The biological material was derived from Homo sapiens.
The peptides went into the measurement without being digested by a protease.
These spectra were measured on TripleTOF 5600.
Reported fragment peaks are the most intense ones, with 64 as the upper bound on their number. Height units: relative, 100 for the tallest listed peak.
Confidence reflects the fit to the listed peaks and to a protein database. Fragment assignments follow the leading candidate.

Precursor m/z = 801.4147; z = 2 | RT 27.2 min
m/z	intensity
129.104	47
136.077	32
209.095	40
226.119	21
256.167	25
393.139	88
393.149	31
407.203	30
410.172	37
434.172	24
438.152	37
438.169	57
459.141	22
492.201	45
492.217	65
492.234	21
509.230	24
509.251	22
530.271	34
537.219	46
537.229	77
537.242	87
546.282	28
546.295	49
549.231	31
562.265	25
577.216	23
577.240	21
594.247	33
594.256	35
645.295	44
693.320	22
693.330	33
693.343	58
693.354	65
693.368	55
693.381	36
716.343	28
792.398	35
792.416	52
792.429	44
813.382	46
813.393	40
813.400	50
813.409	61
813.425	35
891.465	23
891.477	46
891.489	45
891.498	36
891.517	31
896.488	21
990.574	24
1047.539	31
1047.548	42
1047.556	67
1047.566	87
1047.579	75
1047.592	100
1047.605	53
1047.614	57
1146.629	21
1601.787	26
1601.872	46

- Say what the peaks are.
  m/z 209.095: b2-18
m/z 256.167: int VGV
m/z 438.169: b4-18
m/z 537.229: b5-18
m/z 546.282: y5
m/z 594.256: b6-18
m/z 693.320: b7-18
m/z 693.354: y6
m/z 792.398: p-18(2+)
m/z 792.429: y7
m/z 891.465: b9-18
m/z 891.489: y8
m/z 990.574: y9
m/z 1047.579: y10
m/z 1146.629: y11

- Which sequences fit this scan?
  - EPDNVGVVVFGNDKL, 0.99

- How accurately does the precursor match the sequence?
  Theory gives m/z 801.4121; the error is then +3.2 ppm.

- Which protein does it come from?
  ATP synthase F(1) complex subunit alpha, mitochondrial (ATP5F1A, P25705), residues 110 to 124.

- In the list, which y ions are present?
  y5, y6, y7, y8, y9, y10 and y11.